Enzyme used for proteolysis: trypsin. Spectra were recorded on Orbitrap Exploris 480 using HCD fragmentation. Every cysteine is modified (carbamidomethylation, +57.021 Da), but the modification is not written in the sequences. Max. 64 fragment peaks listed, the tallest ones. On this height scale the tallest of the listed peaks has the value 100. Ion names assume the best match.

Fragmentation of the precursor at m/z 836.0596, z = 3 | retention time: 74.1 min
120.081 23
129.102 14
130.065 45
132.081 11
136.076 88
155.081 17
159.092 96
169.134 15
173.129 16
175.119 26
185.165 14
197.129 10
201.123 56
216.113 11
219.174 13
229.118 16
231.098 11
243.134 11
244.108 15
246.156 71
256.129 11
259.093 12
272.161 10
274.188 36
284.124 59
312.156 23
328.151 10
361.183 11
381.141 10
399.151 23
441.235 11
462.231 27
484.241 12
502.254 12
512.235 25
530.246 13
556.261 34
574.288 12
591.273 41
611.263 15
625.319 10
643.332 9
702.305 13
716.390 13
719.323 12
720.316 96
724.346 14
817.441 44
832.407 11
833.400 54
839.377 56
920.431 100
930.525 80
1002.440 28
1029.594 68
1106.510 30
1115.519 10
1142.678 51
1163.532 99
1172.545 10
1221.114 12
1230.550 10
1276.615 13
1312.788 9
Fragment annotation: [(136.076, "Imm-Y"), (155.081, "int. PG"), (159.092, "Imm-W"), (175.119, "y1"), (201.123, "a2"), (216.113, "int. GW-CO"), (229.118, "b2"), (231.098, "int. TE"), (243.134, "int. EL"), (244.108, "int. GW"), (246.156, "y2"), (284.124, "int. PGE"), (328.151, "int. EPT"), (361.183, "y3"), (441.235, "int. PTEL"), (462.231, "y4"), (484.241, "a5"), (512.235, "b5"), (556.261, "int. PTELD"), (591.273, "y5"), (611.263, "int. PGEPTE"), (702.305, "y6-H2O"), (719.323, "int. PTELDY"), (720.316, "y6"), (833.400, "y7"), (839.377, "b8"), (920.431, "y8"), (1106.510, "y9"), (1163.532, "y10"), (1230.550, "b11"), (1276.615, "y11")]
Candidates, best first: {"DLPGEPTELDYIGWSIEETDAR": 0.99}
Mods: none
Share of listed intensity explained: 62%
Bond coverage: 14 of 21
Order not fixed by the main ion series: D1-L2, P3-E5, P6-E8, L9-Y11
Probable co-eluting peptide: EETGLLVITEVVDVR/2 at m/z 836.46, with b2 259.093, y2 274.188, b5 530.246, b6 643.332, y6 716.390, y7 817.441, y8 930.525, y9 1029.594, y10 1142.678, y12 1312.788